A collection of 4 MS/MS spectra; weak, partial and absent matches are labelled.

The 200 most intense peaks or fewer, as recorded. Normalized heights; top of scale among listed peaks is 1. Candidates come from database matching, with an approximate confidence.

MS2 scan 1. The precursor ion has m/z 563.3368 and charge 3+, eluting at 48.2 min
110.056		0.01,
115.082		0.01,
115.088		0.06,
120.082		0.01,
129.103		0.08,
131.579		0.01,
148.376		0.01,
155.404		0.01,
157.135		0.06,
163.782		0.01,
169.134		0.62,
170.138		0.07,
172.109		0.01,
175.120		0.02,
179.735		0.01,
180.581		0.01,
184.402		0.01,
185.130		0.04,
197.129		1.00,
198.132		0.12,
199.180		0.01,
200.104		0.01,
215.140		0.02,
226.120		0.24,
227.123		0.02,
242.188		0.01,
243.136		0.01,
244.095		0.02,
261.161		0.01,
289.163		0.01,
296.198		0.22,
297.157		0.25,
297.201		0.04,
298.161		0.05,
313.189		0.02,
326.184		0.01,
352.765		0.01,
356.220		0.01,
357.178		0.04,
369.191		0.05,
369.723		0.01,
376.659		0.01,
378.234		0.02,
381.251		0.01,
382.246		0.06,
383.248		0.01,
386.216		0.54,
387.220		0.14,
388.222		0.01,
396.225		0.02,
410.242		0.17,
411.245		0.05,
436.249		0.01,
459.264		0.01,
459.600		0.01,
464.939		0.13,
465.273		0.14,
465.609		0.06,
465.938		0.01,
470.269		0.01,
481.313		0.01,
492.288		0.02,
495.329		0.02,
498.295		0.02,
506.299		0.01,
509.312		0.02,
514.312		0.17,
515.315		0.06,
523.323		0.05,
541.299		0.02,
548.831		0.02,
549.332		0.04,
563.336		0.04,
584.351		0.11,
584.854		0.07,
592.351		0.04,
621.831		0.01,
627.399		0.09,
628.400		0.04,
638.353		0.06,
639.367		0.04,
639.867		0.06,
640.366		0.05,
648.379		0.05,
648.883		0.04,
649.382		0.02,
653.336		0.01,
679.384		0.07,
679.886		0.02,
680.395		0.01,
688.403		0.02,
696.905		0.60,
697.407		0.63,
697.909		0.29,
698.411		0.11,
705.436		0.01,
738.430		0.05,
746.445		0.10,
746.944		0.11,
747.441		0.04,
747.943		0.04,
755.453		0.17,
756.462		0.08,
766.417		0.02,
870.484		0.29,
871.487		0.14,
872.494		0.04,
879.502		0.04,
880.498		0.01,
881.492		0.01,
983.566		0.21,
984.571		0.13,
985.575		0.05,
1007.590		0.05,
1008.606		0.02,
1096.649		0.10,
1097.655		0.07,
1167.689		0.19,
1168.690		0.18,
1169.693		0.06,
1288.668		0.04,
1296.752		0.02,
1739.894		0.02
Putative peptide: PVVPQALIDQLKPGGR (prob. 99%)
Monoisotopic mass: 1686.9781 Da
Intensity explained: 90%
Assignments: 157.135 is int AL-CO; 169.134 is a2; 170.138 is a2 iso1; 172.109 is int QA-CO; 175.120 is y1; 185.130 is int AL; 197.129 is b2; 198.132 is b2 iso1; 200.104 is int QA; 226.120 is int PQ; 227.123 is int PQ iso1; 242.188 is int LK; 244.095 is int DQ; 289.163 is y3; 296.198 is b3; 297.157 is int PQA; 297.201 is b3 iso1; 298.161 is int PQA iso1; 313.189 is int QAL; 357.178 is int IDQ; 369.191 is y4-NH3; 369.723 is y7-NH3^2+; 378.234 is y7^2+; 386.216 is y4; 387.220 is y4 iso1; 388.222 is y4 iso2; 396.225 is int VPQA; 410.242 is int PQAL; 411.245 is int PQAL iso1; 464.939 is y13^3+; 465.273 is y13^3+ iso1; 465.609 is y13^3+ iso2; 465.938 is y13^3+ iso3; 492.288 is y9^2+; 514.312 is y5; 515.315 is y5 iso1; 523.323 is int PQALI; 548.831 is y10^2+; 563.336 is parent^3+; 584.351 is y11^2+; 584.854 is y11^2+ iso1; 592.351 is b6; 627.399 is y6; 628.400 is y6 iso1; 638.353 is int PQALID; 639.367 is y12-H2O^2+; 639.867 is y12-NH3^2+; 640.366 is y12-NH3^2+ iso1; 648.379 is y12^2+; 648.883 is y12^2+ iso1; 649.382 is y12^2+ iso2; 688.403 is b7-NH3; 696.905 is y13^2+; 697.407 is y13^2+ iso1; 697.909 is y13^2+ iso2; 698.411 is y13^2+ iso3; 705.436 is b7; 738.430 is y7-NH3; 746.445 is y14^2+; 746.944 is y14^2+ iso1; 747.441 is y14^2+ iso2; 747.943 is y14^2+ iso3; 755.453 is y7; 756.462 is y7 iso1; 870.484 is y8; 871.487 is y8 iso1; 872.494 is y8 iso2; 983.566 is y9; 984.571 is y9 iso1; 985.575 is y9 iso2; 1096.649 is y10; 1097.655 is y10 iso1; 1167.689 is y11; 1168.690 is y11 iso1; 1169.693 is y11 iso2

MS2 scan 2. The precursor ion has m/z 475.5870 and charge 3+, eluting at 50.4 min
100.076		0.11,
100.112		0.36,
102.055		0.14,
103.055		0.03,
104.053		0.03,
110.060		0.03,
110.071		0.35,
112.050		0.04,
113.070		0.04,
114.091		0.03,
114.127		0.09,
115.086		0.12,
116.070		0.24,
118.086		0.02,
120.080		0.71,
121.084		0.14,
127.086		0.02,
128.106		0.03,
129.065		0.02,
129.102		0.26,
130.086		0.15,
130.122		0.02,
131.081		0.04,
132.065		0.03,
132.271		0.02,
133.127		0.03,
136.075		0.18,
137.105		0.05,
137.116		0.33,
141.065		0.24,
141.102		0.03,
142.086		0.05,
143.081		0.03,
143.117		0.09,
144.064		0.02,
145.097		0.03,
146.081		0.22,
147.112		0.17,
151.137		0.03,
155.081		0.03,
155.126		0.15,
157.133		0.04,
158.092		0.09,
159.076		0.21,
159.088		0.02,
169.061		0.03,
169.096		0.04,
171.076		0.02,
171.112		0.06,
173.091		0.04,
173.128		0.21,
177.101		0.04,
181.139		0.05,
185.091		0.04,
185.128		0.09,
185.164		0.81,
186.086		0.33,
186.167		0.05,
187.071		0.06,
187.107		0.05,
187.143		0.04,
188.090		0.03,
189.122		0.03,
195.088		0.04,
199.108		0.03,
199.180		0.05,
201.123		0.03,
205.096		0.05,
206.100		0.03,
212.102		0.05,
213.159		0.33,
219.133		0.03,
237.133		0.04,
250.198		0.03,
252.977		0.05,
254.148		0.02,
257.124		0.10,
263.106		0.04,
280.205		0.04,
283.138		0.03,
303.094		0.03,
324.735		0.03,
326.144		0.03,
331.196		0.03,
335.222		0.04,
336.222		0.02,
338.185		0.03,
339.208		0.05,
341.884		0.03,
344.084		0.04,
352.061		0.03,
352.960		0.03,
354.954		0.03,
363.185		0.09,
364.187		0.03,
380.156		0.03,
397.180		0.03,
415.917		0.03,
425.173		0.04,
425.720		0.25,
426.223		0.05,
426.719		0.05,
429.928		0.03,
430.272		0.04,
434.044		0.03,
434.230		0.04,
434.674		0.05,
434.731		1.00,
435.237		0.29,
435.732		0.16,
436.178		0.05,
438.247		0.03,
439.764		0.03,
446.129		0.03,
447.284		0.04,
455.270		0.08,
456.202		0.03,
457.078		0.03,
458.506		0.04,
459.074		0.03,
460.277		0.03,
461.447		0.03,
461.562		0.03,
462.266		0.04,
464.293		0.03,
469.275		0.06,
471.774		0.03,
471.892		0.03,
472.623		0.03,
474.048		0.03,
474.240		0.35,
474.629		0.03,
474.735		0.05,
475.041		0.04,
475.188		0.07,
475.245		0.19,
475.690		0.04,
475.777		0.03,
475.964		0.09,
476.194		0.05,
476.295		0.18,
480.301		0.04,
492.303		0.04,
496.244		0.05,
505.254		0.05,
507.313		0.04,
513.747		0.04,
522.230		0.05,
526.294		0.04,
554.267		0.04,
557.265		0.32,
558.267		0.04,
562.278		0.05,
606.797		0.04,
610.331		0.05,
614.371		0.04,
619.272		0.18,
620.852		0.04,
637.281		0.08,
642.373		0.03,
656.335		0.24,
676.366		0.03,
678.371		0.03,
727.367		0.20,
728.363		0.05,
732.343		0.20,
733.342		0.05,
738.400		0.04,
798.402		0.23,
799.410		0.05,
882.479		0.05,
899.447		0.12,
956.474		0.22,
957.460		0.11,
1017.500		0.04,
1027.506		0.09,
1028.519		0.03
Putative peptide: LVANAGTAAVGHTDK (prob. 99%)
Monoisotopic mass: 1423.7419 Da
Intensity explained: 26%
Assignments: 110.071 is imm. H; 129.102 is y1-H2O; 130.086 is y1-NH3; 147.112 is y1; 173.091 is y3-H2O^2+; 185.164 is a2; 186.167 is a2 iso1; 213.159 is b2; 257.124 is int ANA; 363.185 is y3; 364.187 is y3 iso1; 469.275 is b5; 505.254 is y11-H2O^2+; 526.294 is b6; 557.265 is y5; 558.267 is y5 iso1; 562.278 is y12-H2O^2+; 606.797 is y13^2+; 656.335 is y6; 727.367 is y7; 798.402 is y8; 799.410 is y8 iso1; 899.447 is y9; 956.474 is y10; 1027.506 is y11

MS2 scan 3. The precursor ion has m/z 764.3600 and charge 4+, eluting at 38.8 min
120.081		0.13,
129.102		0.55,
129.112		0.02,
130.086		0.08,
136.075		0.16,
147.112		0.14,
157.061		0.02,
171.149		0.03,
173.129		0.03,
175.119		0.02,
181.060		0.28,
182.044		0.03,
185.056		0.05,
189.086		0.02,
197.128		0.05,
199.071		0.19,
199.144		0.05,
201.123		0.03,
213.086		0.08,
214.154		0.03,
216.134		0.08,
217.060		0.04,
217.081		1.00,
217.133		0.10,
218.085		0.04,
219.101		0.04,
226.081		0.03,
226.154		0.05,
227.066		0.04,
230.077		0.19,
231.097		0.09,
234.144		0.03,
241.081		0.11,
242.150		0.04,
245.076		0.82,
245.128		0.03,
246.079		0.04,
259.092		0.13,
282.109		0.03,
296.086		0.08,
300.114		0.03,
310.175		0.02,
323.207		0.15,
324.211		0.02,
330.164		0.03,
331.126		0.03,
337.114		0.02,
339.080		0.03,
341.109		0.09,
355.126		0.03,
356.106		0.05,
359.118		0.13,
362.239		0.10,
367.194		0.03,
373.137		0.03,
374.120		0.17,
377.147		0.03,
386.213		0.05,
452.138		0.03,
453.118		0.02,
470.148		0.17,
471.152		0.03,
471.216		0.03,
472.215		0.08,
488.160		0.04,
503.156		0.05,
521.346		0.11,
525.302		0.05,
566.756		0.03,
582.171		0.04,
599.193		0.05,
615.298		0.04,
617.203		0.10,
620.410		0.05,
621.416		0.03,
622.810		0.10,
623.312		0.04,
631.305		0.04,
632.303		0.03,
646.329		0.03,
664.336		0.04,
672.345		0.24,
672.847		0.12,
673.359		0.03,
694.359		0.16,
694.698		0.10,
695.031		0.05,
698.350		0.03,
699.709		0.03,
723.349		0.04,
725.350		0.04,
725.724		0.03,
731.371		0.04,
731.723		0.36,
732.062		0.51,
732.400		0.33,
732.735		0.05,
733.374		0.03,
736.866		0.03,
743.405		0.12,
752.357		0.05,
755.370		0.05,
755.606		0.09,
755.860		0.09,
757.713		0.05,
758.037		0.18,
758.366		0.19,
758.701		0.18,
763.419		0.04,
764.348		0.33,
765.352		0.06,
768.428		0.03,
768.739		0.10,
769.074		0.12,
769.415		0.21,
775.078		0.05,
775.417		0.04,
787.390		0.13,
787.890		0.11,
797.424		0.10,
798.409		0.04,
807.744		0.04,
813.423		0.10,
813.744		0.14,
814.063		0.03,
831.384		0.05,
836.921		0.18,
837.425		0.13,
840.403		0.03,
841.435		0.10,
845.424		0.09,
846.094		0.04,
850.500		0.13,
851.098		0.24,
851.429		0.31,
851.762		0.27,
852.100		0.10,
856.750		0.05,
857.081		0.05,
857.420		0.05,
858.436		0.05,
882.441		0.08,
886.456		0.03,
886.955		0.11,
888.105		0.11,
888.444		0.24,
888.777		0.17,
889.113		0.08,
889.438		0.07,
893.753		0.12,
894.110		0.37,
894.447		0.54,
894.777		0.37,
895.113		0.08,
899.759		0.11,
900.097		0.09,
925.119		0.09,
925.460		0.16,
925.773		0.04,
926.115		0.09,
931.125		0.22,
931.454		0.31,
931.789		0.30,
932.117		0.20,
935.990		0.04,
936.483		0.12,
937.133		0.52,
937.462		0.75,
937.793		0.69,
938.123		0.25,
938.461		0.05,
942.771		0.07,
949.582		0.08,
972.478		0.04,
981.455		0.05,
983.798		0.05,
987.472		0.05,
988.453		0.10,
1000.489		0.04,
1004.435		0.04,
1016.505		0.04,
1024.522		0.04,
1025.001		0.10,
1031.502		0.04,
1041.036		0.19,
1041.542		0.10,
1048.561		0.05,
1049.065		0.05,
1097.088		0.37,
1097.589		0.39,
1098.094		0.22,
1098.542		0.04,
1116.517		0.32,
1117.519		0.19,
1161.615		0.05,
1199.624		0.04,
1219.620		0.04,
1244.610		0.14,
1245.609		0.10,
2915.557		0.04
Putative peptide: DEEENDEPPKVVVTEVKEEDAFYSKK selected as M+1 (prob. 55%) / DEEEN(deam)DEPPKVVVTEVKEEDAFYSKK (prob. 30%)
The extra dalton could be deamidation or an isotope peak.
Assignments for the leading candidate: 120.081 is imm. F; 129.102 is y1-H2O; 130.086 is y1-NH3; 136.075 is imm. Y; 147.112 is y1; 171.149 is int VV-CO; 173.129 is int VT-CO; 199.144 is int VV; 201.123 is int VT; 213.086 is int TE-H2O; 216.134 is int SK; 217.081 is a2; 218.085 is a2 iso1; 226.154 is int PK; 227.066 is b2-H2O; 230.077 is int ND; 231.097 is int TE; 241.081 is int EE-H2O; 245.076 is b2; 246.079 is b2 iso1; 259.092 is int EE; 323.207 is int PPK; 324.211 is int PPK iso1; 330.164 is int VTE; 341.109 is int END-H2O; 355.126 is int EEN-H2O; 356.106 is b3-H2O; 359.118 is int END; 362.239 is y3; 373.137 is int EEN; 374.120 is b3; 488.160 is int EEND; 503.156 is b4; 521.346 is int PPKVV; 525.302 is y4; 599.193 is b5-H2O; 617.203 is b5; 620.410 is int PPKVVV; 621.416 is int PPKVVV iso1; 622.810 is y10^2+; 623.312 is y10^2+ iso1; 672.345 is y11^2+; 672.847 is y11^2+ iso1; 731.723 is y19^3+; 732.062 is y19^3+ iso1; 732.400 is y19^3+ iso2; 732.735 is y19^3+ iso3; 736.866 is y12^2+; 743.405 is y6; 787.390 is y13^2+; 787.890 is y13^2+ iso1; 836.921 is y14^2+; 837.425 is y14^2+ iso1; 851.098 is y22^3+; 851.429 is y22^3+ iso1; 851.762 is y22^3+ iso2; 852.100 is y22^3+ iso3; 858.436 is y7; 886.456 is y15^2+; 886.955 is y15^2+ iso1; 894.110 is y23^3+; 894.447 is y23^3+ iso1; 894.777 is y23^3+ iso2; 895.113 is y23^3+ iso3; 935.990 is y16^2+; 936.483 is y16^2+ iso1; 937.133 is y24^3+; 937.462 is y24^3+ iso1; 937.793 is y24^3+ iso2; 938.123 is y24^3+ iso3; 987.472 is y8; 1048.561 is y18^2+; 1049.065 is y18^2+ iso1; 1097.088 is y19^2+; 1097.589 is y19^2+ iso1; 1098.094 is y19^2+ iso2; 1116.517 is y9; 1117.519 is y9 iso1; 1161.615 is y20^2+; 1244.610 is y10; 1245.609 is y10 iso1

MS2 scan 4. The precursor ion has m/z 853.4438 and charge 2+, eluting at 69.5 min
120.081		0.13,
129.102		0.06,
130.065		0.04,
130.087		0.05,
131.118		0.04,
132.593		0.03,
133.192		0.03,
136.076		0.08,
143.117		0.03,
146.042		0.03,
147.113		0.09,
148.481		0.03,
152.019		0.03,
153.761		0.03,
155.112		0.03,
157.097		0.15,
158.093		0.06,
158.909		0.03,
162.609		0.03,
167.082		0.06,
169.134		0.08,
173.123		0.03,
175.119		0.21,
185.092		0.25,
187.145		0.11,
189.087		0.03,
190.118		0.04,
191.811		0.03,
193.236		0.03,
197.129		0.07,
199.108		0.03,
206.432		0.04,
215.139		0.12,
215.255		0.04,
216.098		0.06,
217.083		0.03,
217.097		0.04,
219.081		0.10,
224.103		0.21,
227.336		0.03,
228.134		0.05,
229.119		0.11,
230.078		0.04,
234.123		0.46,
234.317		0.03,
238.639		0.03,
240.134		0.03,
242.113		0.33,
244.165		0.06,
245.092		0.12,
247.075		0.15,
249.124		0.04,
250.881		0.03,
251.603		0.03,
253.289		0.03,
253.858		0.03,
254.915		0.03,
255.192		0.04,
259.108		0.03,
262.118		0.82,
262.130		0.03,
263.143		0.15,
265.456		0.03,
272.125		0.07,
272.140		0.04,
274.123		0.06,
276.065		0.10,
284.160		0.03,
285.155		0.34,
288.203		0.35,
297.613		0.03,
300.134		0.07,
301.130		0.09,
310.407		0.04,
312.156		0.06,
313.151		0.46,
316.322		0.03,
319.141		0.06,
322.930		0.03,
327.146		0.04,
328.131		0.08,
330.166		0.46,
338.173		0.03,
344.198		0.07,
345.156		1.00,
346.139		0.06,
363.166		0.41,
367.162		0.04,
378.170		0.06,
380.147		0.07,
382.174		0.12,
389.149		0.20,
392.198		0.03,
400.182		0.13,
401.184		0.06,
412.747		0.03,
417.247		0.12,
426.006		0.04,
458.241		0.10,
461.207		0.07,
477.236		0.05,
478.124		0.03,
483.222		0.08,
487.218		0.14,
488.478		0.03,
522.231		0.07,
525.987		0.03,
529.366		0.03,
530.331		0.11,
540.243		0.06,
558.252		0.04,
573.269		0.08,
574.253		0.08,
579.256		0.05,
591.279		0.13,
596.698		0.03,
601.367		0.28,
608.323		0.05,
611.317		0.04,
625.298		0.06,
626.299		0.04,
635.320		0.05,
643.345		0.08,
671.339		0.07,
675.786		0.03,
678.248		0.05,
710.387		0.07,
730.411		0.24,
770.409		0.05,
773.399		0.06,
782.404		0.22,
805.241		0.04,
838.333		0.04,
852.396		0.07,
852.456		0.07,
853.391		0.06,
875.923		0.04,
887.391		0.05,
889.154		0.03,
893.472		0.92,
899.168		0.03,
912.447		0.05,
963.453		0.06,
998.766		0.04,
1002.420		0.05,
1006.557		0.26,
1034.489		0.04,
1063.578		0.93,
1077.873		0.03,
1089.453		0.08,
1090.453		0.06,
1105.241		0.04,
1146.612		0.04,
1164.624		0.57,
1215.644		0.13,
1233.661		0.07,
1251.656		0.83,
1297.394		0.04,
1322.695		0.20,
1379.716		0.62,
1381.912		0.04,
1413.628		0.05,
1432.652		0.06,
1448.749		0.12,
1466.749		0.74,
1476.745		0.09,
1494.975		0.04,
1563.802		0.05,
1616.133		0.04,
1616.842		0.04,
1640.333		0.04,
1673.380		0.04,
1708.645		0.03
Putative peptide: (carb)-VPSGASTGIYEALELR (prob. 99%)
Monoisotopic mass: 1704.8683 Da
Intensity explained: 45%
Assignments: 136.076 is imm. Y; 157.097 is int PS-CO; 158.093 is y1-NH3; 167.082 is int PS-H2O; 175.119 is y1; 185.092 is int PS; 189.087 is int ST; 216.098 is int SGA; 224.103 is int PSG-H2O; 240.134 is b2; 242.113 is int PSG; 288.203 is y2; 313.151 is int PSGA; 400.182 is int PSGAS; 401.184 is int PSGAS iso1; 417.247 is y3; 477.236 is int IYEA; 530.331 is y4; 601.367 is y5; 625.298 is b7-H2O; 626.299 is b7-H2O iso1; 730.411 is y6; 773.399 is y15-H2O^2+; 782.404 is y15^2+; 893.472 is y7; 1006.557 is y8; 1063.578 is y9; 1146.612 is y10-H2O; 1164.624 is y10; 1251.656 is y11; 1322.695 is y12; 1379.716 is y13; 1448.749 is y14-H2O; 1466.749 is y14; 1563.802 is y15

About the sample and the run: The sample analysed here came from Homo sapiens. Precursor fragmentation: HCD.